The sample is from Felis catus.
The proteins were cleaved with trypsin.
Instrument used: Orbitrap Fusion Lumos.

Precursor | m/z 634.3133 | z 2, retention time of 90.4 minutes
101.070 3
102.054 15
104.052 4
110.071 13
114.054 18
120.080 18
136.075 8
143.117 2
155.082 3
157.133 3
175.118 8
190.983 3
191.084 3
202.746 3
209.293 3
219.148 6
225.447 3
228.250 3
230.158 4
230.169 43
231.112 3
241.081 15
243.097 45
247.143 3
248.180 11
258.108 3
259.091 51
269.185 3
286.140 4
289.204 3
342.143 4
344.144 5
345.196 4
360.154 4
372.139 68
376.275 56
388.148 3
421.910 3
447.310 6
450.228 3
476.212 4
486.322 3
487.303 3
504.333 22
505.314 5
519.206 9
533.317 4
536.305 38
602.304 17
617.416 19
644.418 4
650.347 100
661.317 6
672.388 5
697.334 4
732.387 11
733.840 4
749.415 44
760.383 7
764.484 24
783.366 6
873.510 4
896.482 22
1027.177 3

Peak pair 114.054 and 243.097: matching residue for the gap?
Delta = 129.043; match: glutamate (E) (residue mass 129.043).

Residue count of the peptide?
8 residues in total.

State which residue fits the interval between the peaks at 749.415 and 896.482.
Difference 147.067, in line with phenylalanine (F) (residue mass 147.068).

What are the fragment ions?
y(1) +K(tmt) 376.28
y(2) +C(cam) 536.31
y(3) +N 650.35
y(4) +V 749.42
y(5) +F 896.48
b(1) +(ac)-A 114.05
b(2) +E 243.10
b(3) +E 372.14
b(4) +F 519.21
y(4)-NH3 732.39
a(3) 344.14
internal FV-CO 219.15
internal EE-H2O 241.08
internal FV 247.14
internal EE 259.09
immonium E 102.05
immonium F 120.08
cleaved tag 230.17

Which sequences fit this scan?
(ac)-AEEFVNC(cam)K(tmt), secure, 99%

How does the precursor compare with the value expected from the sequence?
The deviation from the calculated m/z of 634.3131 is +0.3 ppm.

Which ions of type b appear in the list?
b1, b2, b3 and b4.

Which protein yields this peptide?
Glutaredoxin-1 (GLRX, A0ABI7WSP4), residues 2 to 9.

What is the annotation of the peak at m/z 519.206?
The peak at m/z 519.206 is assigned to b(4), which represents the first 4 residues (AEEF), charge 1+.